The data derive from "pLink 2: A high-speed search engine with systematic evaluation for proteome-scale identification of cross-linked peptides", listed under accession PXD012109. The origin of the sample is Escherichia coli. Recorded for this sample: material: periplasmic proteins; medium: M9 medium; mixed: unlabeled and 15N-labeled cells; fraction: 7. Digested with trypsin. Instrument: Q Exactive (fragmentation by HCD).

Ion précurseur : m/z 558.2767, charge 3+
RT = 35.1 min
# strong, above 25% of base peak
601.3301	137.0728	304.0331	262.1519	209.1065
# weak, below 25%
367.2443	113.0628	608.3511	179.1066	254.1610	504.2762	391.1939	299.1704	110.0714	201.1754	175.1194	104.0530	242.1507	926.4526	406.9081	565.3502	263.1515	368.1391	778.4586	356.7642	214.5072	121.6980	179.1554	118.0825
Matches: {"RPLPTM(ox)DNMPIESR": "about even", "RPLPTMDNM(ox)PIESR": "about even"}
Fragment annotation under the best match: 104.0530 imm M, 175.1194 y1+, 254.1610 b2+, 262.1519 y2+, 367.2443 b3+, 391.1939 y3+, 504.2762 y4+, 565.3502 b5+, 601.3301 y5+